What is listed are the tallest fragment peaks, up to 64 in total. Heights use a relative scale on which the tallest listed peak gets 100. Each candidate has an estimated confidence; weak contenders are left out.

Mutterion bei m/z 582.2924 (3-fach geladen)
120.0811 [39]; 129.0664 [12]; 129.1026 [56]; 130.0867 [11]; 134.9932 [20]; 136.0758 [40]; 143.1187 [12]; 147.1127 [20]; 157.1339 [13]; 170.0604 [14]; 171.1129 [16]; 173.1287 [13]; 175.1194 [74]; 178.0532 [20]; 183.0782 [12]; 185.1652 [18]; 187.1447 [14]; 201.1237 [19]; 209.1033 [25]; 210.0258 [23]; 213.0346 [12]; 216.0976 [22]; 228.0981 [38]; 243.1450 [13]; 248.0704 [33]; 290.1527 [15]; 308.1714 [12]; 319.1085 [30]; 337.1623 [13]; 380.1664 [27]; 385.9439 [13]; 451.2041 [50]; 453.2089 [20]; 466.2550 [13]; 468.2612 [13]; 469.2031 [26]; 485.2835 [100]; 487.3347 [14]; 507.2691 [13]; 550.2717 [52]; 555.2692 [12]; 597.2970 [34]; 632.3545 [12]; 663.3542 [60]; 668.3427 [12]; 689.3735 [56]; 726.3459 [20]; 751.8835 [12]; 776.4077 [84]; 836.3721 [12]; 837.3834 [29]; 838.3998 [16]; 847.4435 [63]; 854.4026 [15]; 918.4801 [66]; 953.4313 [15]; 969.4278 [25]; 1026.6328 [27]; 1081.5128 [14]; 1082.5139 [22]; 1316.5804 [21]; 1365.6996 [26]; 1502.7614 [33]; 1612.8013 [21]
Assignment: no reliable match
Observed mass: 1743.855 Da

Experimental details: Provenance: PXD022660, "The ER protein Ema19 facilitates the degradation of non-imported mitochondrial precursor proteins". Organisms in this study: Chlamydomonas reinhardtii and Saccharomyces cerevisiae. Conditions of this sample: material: cell lysate; medium: full medium with 2% glucose; extract: GFP-Trap co-immunoprecipitation, on-bead tryptic digest. The proteins underwent trypsin digestion. Instrument = Q Exactive HF. Fragment m/z values are singly charged equivalents where a charge could be assigned, and as recorded otherwise.